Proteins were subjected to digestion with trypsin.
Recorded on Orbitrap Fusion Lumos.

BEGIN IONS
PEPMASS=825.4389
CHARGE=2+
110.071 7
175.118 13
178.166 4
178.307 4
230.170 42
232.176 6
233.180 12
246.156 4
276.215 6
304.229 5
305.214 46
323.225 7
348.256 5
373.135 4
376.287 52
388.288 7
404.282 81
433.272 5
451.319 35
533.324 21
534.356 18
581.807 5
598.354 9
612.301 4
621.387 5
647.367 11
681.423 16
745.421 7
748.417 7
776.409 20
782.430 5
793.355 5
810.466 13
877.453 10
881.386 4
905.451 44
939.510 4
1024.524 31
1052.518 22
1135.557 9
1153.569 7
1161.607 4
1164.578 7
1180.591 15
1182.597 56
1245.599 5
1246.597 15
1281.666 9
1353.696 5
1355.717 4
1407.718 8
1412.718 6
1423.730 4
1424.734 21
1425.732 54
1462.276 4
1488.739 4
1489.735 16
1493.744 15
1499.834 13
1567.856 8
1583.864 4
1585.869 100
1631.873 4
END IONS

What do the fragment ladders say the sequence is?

Given a precursor m/z of 825.4389 and a charge of 2+, the neutral mass equals 1648.863 Da.

From the C-terminus, the y series, with water plus one proton (19.018) as its origin:
y1 451.319: +432.301 = K(+304.21)
y2 598.354: +147.035 = M(+15.99)
y3 745.421: +147.067 = F
y? 1246.597: +501.176 = unidentified residues
Spacing between the final y ion and MH+: 403.27 = V with the terminal +304.21

b ladder, read from the N-terminal end, beginning with a proton (1.007):
b1 404.282: +403.275 = V with the terminal +304.21
b2 533.324: +129.042 = E
b3 647.367: +114.043 = N
b4 776.409: +129.042 = E
b5 905.451: +129.042 = E
b6 1052.518: +147.067 = F
From the last b ion to the whole peptide (MH+, less water): 579.34 = possibly K(+304.21) + M(+15.99)

The spectrum matches [TMTpro]-VENEEFM[Oxidation]K[TMTpro], whose calculated mass is 1648.863 Da.

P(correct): 99%
Peaks accounted for: tag ion at 305.214, int ENE at 373.135, a1+ at 376.287, b1+ at 404.282, y1+ at 451.319, b2+ at 533.324, y2-CH4SO+ at 534.356, y2+ at 598.354, b3+ at 647.367, y3-CH4SO+ at 681.423, y3+ at 745.421, a4+ at 748.417, b4+ at 776.409, y4-CH4SO+ at 810.466, a5+ at 877.453, b5+ at 905.451, y5-CH4SO+ at 939.510, a6+ at 1024.524, b6+ at 1052.518, b7-CH4SO+ at 1135.557, y7-CH4SO+ at 1182.597, y7+ at 1246.597